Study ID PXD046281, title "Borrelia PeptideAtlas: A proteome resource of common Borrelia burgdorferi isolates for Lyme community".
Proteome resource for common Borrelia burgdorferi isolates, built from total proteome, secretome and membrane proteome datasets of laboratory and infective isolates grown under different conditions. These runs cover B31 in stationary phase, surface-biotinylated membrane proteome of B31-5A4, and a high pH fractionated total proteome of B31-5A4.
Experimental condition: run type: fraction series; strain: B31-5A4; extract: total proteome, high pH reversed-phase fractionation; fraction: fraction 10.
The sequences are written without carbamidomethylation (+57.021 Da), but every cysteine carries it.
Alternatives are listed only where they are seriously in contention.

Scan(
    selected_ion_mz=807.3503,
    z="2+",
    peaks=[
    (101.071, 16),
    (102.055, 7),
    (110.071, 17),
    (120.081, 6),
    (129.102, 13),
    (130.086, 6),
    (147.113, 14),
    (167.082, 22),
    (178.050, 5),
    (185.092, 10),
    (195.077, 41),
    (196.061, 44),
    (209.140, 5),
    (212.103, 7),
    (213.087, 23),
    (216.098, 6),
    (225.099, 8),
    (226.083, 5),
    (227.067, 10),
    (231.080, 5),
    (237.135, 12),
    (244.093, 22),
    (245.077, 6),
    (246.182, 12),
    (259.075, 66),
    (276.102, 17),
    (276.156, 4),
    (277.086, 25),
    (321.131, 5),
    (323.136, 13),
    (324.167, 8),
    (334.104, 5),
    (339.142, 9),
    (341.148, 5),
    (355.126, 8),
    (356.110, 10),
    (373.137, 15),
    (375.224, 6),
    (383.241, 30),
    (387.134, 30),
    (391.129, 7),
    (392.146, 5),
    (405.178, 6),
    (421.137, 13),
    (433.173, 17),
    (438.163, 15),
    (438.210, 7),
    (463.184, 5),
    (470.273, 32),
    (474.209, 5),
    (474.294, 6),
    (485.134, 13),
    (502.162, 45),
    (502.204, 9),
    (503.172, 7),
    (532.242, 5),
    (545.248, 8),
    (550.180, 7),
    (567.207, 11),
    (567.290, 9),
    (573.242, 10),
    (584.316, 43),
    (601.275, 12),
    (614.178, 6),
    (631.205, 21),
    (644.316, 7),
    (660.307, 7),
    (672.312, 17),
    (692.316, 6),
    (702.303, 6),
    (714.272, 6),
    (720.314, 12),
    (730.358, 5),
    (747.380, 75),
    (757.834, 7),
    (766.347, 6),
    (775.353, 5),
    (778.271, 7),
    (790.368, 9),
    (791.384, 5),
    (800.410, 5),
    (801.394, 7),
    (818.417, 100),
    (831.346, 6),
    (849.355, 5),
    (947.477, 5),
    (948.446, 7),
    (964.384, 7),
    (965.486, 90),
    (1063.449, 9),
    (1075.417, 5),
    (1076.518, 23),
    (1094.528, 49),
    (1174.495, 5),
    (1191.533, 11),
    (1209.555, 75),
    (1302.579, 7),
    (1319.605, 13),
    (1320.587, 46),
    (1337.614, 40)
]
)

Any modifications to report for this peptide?
Yes; oxidation on M2.

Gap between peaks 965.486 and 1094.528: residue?
The step is 129.042; glutamate (E) has residue mass 129.043 and matches it.

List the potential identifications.
EM[Oxidation]QDEFAYNSHVK - very strong, 99%

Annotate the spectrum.
y_1+ (147.11); y_2+ (246.18); y_3+ (383.24); y_4+ (470.27); y_5+ (584.32); y_6+ (747.38); y_7+ (818.42); y_8+ (965.49); y_9+ (1094.53); y_10+ (1209.56); y_11+ (1337.61); b_2+ (277.09); y_1-H2O+ (129.10); y_1-NH3+ (130.09); y_5-NH3+ (567.29); y_6-NH3+ (730.36); y_7-H2O+ (800.41); y_7-NH3+ (801.39); y_8-H2O+ (947.48); y_9-H2O+ (1076.52); y_11-H2O+ (1319.61); y_11-NH3+ (1320.59); y_11-H2O++ (660.31); b_2-CH4SO+ (213.09); b_2-H2O+ (259.08); b_3-CH4SO+ (341.15); b_3-H2O+ (387.13); b_4-H2O+ (502.16); b_5-H2O+ (631.21); b_6-H2O+ (778.27); a_1+ (102.06); precursor-CH4SO++ (775.35); HV-CO internal (209.14); QD-CO internal (216.10); SH internal (225.10); DE-H2O internal (227.07); HV internal (237.14); QD internal (244.09); DE internal (245.08); M[Oxidation]Q internal (276.10); NSH-H2O internal (321.13); SHV internal (324.17); NSH internal (339.14); QDE-H2O internal (355.13); QDE internal (373.14); M[Oxidation]QD internal (391.13); DEF internal (392.15); NSHV internal (438.21); DEFA internal (463.18); YNSH internal (502.20); Imm-Q (101.07); Imm-H (110.07); Imm-F (120.08); b_4-H2O+ iso1 (503.17)

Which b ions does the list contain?
b2.

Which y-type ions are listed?
y1, y2, y3, y4, y5, y6, y7, y8, y9, y10 and y11.